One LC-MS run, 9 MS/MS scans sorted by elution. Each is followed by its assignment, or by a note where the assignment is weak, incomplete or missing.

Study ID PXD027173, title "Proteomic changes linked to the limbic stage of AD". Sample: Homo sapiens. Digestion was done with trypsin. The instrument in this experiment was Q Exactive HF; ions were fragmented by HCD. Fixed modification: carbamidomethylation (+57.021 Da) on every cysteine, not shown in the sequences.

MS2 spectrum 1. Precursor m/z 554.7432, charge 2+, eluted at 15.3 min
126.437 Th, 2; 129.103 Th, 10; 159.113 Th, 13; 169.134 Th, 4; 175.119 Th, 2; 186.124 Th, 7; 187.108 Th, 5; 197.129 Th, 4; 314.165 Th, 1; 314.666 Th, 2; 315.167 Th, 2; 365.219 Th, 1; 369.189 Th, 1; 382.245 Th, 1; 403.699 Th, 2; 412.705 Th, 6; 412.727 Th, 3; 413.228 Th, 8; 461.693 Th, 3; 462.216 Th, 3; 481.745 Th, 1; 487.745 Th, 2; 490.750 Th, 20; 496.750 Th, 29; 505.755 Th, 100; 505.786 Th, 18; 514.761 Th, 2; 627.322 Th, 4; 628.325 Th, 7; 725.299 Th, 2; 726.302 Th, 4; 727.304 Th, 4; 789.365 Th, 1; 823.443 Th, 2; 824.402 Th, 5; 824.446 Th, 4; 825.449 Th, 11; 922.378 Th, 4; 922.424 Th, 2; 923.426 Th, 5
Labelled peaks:
175.119  y1 +R
922.378  y7
461.693  y7 2+
187.108  b2 +SV
369.189  y6-H3PO4 2+
824.402  y7-H3PO4
412.705  y7-H3PO4 2+
159.113  a2
505.755  prec-H3PO4 2+
Best match: SVSSS[Phospho]SYRR
ID confidence: very weak, 35%
Could also be: SVSSSS[Phospho]YRR (very weak, 30%); SVSS[Phospho]SSYRR (very weak, 20%)
Too few site-determining ions to place the modification firmly.
From protein: Vimentin (VIM, P08670); Protein's organism: Homo sapiens

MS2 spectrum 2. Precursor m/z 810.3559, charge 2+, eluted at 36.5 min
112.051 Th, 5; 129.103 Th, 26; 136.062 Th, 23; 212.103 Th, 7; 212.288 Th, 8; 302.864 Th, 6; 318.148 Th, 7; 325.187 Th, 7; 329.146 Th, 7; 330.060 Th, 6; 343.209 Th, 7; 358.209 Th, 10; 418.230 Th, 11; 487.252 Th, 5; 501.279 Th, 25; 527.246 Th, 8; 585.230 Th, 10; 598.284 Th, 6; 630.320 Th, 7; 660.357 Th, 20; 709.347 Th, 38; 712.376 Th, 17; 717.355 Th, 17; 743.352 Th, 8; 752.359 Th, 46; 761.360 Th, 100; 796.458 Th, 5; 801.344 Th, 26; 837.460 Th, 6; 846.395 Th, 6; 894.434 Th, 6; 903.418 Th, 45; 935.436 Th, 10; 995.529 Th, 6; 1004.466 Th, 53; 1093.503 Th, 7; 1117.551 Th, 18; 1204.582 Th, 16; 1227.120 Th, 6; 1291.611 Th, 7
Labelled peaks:
358.209  y4
129.103  y1-H2O
761.360  prec-H3PO4 2+
801.344  prec-H2O 2+
212.103  internal PGG
Best match: KDSGSSS[Phospho]VFAESPGGK
ID confidence: very weak, 15%
Could also be: KDSGSSSVFAES[Phospho]PGGK (very weak, 15%); KDSGSS[Phospho]SVFAESPGGK (very weak, 10%); KDSGS[Phospho]SSVFAESPGGK (very weak, 10%)
Too few site-determining ions to place the modification firmly.

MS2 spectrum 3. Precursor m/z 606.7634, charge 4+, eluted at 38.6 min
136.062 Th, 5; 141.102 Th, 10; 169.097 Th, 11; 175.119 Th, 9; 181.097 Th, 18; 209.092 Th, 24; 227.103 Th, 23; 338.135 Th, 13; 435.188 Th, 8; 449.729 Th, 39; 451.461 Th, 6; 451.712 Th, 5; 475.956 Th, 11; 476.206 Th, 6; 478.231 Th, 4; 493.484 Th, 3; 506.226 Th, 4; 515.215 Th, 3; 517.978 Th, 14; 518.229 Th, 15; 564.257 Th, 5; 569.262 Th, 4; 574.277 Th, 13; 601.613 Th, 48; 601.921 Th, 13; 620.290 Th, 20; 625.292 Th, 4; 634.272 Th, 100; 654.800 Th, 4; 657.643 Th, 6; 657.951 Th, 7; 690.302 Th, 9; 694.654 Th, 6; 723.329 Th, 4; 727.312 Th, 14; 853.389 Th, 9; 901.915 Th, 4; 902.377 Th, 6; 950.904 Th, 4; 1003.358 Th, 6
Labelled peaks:
175.119  y1 +R
449.729  y7 2+
620.290  y10 2+ +PED
515.215  y12 3+ +HS[Phospho]
902.377  y14 2+ +PY
601.921  y14 3+
950.904  y15 2+ +P
634.272  y15 3+
657.951  y16 3+ +A
690.302  y17 3+ +P
517.978  y17 4+
227.103  b2 +EP
654.800  y11-H3PO4 2+
723.329  y12-H3PO4 2+
853.389  y14-H3PO4 2+
901.915  y15-H3PO4 2+
209.092  b2-H2O
338.135  b3-H2O
435.188  b4-H2O
506.226  b5-H2O
141.102  internal PA-CO
169.097  internal PA
518.229  y17 4+ isotope
Best match: EPEPAPPYHS[Phospho]PEDSREHVDR
ID confidence: very strong, 99%
Chemical formula: C100H147N30O39P; From protein: Potassium voltage-gated channel subfamily KQT member 2 (KCNQ2, O43526); Protein's organism: Homo sapiens

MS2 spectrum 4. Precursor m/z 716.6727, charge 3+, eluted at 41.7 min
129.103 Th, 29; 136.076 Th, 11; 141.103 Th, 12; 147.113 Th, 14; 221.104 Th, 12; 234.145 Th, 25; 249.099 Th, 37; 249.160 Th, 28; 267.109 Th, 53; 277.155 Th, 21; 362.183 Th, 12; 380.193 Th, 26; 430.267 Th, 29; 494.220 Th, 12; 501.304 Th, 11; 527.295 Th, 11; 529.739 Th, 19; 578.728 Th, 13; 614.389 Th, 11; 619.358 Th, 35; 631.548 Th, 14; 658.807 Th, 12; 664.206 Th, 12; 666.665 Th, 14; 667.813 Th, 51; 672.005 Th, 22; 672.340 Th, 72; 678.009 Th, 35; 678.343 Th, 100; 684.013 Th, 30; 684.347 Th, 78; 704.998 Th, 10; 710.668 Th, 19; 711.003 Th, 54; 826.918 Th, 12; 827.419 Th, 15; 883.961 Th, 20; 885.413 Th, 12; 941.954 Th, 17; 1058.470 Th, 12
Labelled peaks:
147.113  y1 +K
234.145  y2 +S
430.267  y4 +PV
501.304  y5 +A
614.389  y6 +L
267.109  b2 +EH
380.193  b3 +L
129.103  y1-H2O
249.099  b2-H2O
362.183  b3-H2O
684.013  prec-H3PO4 3+
710.668  prec-H2O 3+
711.003  prec-NH3 3+
Best match: EHLNQGSSQET[Phospho]DKLAPVSK
ID confidence: weak, 45%
Could also be: EHLNQGSS[Phospho]QETDKLAPVSK (very weak, 25%); EHLNQGS[Phospho]SQETDKLAPVSK (very weak, 20%)
Too few site-determining ions to place the modification firmly.
From protein: Secretogranin-2 (SCG2, P13521); Protein's organism: Homo sapiens

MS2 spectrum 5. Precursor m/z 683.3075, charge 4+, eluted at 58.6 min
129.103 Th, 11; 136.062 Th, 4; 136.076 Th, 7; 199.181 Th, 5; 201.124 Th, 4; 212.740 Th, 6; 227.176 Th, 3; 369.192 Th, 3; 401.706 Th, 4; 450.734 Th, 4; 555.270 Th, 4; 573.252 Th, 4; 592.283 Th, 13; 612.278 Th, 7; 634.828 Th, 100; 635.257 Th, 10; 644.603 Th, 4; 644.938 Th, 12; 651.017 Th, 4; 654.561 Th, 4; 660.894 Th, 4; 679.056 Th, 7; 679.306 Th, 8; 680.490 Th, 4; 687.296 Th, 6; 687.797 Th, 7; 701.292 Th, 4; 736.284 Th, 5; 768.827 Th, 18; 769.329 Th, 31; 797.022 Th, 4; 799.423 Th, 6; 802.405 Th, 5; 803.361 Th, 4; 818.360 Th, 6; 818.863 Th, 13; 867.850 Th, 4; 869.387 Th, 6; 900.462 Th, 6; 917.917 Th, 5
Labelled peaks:
802.405  y7
401.706  y7 2+
736.284  y12 2+
644.603  y16 3+
227.176  b2 +LL
799.423  b7
687.296  y12-H3PO4 2+
768.827  y13-H3PO4 2+
818.360  y14-H3PO4 2+
199.181  a2
679.056  prec-NH3 4+
136.076  immonium Y
679.306  prec-NH3 4+ isotope
687.797  y12-H3PO4 2+ isotope
769.329  y13-H3PO4 2+ isotope
818.863  y14-H3PO4 2+ isotope
Best match: LLKEGEEPTVYS[Phospho]DEEEPKDESAR
ID confidence: strong, 90%
Chemical formula: C112H177N28O49P; From protein: Membrane-associated progesterone receptor component 1 (PGRMC1, O00264); Protein's organism: Homo sapiens

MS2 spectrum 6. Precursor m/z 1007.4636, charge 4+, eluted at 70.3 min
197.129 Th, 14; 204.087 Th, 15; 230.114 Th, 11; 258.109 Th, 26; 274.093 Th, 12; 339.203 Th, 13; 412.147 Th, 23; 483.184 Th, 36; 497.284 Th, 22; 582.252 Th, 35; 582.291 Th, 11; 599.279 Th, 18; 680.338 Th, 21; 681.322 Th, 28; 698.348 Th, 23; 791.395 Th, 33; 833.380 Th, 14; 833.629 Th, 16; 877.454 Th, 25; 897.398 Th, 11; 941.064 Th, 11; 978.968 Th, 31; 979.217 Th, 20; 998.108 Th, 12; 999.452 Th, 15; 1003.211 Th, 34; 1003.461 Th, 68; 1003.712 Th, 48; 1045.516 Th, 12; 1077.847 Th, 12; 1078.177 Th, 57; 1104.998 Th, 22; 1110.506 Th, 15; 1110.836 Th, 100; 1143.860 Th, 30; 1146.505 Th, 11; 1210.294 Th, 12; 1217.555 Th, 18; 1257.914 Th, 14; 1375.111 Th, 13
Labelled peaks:
497.284  y5
1110.506  y32 3+
258.109  b2 +QE
599.279  b6
698.348  b7 +V
412.147  b4-NH3
483.184  b5-NH3
582.252  b6-NH3
680.338  b7-H2O
681.322  b7-NH3
230.114  a2
1003.211  prec-NH3 4+
339.203  internal PLQ
582.291  internal PLQAGD
1003.461  prec-NH3 4+ isotope
1003.712  prec-NH3 4+ 2nd isotope
Best match: QENGAVVPLQAGDGEEGPAPEPHS[Phospho]PPSKKS[Phospho]PPANGAPPR
ID confidence: weak, 50%
Could also be: QENGAVVPLQAGDGEEGPAPEPHSPPS[Phospho]KKS[Phospho]PPANGAPPR (very weak, 5%); QENGAVVPLQAGDGEEGPAPEPHS[Phospho]PPS[Phospho]KKSPPANGAPPR (very weak, 5%)
Too few site-determining ions to place the modification firmly.

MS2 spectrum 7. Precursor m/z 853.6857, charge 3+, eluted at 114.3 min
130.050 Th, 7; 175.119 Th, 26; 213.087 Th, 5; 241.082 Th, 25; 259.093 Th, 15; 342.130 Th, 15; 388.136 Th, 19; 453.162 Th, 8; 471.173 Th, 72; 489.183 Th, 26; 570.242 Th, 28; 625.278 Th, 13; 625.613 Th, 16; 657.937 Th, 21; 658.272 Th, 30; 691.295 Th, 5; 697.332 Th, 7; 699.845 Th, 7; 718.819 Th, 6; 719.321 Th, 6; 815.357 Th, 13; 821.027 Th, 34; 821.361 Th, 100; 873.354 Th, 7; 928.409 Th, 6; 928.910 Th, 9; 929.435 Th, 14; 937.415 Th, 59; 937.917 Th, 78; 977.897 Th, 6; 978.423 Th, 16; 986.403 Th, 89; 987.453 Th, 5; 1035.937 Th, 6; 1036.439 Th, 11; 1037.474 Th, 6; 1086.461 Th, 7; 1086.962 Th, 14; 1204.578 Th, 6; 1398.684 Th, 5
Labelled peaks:
175.119  y1 +R
697.332  y5
1204.578  y10
1398.684  y12 +PP
699.845  y12 2+
625.278  b6-H3PO4
821.027  prec-H3PO4 3+
Best match: S[Phospho]EETVPEAAS[Phospho]PPPPQGQPYFDR
ID confidence: weak, 45%
Could also be: SEET[Phospho]VPEAAS[Phospho]PPPPQGQPYFDR (very weak, 10%)
Too few site-determining ions to place the modification firmly.

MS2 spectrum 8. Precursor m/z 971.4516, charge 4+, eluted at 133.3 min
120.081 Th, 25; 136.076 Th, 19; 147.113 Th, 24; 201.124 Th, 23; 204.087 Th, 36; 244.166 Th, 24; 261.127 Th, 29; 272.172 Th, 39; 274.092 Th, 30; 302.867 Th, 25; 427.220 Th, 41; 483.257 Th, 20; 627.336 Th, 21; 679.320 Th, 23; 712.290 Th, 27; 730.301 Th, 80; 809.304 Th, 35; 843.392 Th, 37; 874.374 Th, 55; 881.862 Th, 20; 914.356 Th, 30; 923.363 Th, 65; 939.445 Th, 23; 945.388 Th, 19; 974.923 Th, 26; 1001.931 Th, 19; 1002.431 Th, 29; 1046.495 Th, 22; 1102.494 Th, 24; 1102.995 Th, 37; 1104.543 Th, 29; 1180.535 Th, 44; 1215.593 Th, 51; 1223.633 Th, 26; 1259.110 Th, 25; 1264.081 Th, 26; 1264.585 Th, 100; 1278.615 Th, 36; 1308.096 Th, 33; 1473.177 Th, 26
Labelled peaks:
272.172  y2 +PR
945.388  y17 2+
1001.931  y18 2+ +L
1264.081  y24 2+
730.301  b6
712.290  b6-H2O
120.081  immonium F
1002.431  y18 2+ isotope
Best match: QEESQQPLTDLSPAGVTVLGAFGDS[Phospho]PTPTPDHEEPR
ID confidence: very weak, 35%
Could also be: QEESQQPLTDLSPAGVTVLGAFGDSPT[Phospho]PTPDHEEPR (very weak, 10%); QEESQQPLTDLSPAGVTVLGAFGDSPTPT[Phospho]PDHEEPR (very weak, 10%)
Too few site-determining ions to place the modification firmly.

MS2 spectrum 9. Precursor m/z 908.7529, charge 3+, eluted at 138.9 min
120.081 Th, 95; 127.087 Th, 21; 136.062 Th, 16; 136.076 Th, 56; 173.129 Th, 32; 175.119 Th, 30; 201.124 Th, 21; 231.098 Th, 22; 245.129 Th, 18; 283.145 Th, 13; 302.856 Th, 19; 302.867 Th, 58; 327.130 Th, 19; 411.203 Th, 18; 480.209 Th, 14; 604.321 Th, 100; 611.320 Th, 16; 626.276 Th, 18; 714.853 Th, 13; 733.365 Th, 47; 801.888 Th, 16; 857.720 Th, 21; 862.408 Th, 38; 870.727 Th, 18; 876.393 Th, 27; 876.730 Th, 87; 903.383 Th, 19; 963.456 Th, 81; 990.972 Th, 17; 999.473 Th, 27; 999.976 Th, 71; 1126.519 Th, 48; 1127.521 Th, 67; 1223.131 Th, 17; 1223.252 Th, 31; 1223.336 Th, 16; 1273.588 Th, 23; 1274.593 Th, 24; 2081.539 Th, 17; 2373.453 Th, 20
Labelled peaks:
175.119  y1 +R
604.321  y5
733.365  y6 +E
862.408  y7 +E
963.456  y8 +T
1126.519  y9 +Y
1273.588  y10 +F
999.473  y17 2+
201.124  b2 +SL
173.129  a2
231.098  internal TE
245.129  internal PF
120.081  immonium F
136.076  immonium Y
1127.521  y9 isotope
1274.593  y10 isotope
Best match: SLPFTT[Phospho]PPGPTQFFYTEEPQGFR
ID confidence: moderate, 70%
Could also be: SLPFT[Phospho]TPPGPTQFFYTEEPQGFR (very weak, 15%)
Too few site-determining ions to place the modification firmly.
From protein: Apical junction component 1 homolog (AJM1, C9J069); Protein's organism: Homo sapiens